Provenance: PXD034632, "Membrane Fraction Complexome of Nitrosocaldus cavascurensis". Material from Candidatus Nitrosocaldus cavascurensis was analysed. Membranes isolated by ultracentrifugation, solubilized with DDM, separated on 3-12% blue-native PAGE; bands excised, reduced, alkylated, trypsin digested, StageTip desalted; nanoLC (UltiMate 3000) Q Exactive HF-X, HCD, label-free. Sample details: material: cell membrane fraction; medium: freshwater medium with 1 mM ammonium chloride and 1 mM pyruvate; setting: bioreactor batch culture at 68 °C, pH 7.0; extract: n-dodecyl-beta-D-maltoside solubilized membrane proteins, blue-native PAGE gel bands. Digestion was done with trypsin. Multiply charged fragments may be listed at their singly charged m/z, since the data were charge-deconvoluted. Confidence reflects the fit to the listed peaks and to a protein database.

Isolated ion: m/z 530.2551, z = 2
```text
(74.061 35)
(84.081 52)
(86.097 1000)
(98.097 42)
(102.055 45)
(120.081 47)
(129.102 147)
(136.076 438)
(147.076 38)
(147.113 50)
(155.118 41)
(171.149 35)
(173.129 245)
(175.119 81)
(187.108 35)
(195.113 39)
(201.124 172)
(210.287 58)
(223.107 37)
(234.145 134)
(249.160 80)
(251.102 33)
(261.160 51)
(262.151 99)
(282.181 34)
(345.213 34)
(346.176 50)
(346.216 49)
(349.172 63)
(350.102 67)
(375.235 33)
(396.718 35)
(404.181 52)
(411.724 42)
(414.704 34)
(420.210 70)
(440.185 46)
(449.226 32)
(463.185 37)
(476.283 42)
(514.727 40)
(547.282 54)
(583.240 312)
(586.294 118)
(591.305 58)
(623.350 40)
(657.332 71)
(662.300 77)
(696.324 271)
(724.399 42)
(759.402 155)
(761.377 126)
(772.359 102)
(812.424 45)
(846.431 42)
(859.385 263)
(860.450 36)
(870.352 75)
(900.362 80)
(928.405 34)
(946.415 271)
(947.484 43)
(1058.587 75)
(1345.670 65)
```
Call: LSYIM(diox)ADSK [0.90]
Calculated monoisotopic mass: 1058.4954 Da; Precursor mass error: +0.2 ppm; Residues whose order the peaks leave open: none
Matched peaks: y1 147.113, y2 234.145, y3 349.172, y4 420.210, y5 583.240, y6 696.324, y7 859.385, y8 946.415, b2 201.124, y1-H2O 129.102, y8-H2O 928.405, b3-H2O 346.176, a2 173.129, int. SY-CO 223.107, int. SY 251.102, int. M(diox)AD 350.102, int. YIM(diox) 440.185, int. IM(diox)AD 463.185, imm K-NH3 84.081, imm L/I 86.097, imm Y 136.076